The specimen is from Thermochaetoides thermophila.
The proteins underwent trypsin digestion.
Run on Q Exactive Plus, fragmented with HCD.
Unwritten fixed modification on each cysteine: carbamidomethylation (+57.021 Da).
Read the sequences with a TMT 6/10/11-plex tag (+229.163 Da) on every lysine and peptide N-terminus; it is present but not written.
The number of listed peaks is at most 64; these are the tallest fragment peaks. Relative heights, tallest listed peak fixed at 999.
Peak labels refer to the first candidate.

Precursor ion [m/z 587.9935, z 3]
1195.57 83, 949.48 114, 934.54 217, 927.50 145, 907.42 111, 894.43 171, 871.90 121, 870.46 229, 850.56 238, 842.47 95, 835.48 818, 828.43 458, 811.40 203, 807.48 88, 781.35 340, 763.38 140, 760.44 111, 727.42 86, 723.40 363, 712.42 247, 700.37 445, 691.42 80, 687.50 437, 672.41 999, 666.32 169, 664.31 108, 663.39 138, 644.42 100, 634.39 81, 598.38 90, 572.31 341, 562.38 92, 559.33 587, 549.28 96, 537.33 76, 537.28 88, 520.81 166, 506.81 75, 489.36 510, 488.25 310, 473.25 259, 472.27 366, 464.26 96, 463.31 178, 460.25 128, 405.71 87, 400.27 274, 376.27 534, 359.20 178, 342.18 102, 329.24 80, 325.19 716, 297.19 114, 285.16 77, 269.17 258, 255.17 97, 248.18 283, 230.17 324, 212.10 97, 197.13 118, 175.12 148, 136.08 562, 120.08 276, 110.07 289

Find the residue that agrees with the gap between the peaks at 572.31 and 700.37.
Observed difference: 128.06. Matching residue: glutamine (Q). Residue mass: 128.06.

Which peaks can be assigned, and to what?
imm. Y at 136.08, y1 at 175.12, whole tag at 230.17, y3-NH3 at 342.18, y3 at 359.20, y7-H2O^2 at 405.71, y4 at 473.25, b3 at 559.33, y5 at 572.31, a4 at 644.42, b4 at 672.41, y6 at 700.37, a5 at 807.48, y7-NH3 at 811.40, y7 at 828.43, b5 at 835.48, y8 at 927.50, b6 at 934.54

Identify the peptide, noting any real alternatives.
SIEIYVQQVNPSR
ID confidence: 0.99
Alternative assignments: -
Another precursor seems to contribute: VPTANVSVVDLTCR, charge 3, m/z 587.32; its peaks: y4 at 549.28, b4 at 598.38, y5 at 664.31, b5 at 712.42, y6 at 763.38, y8 at 949.48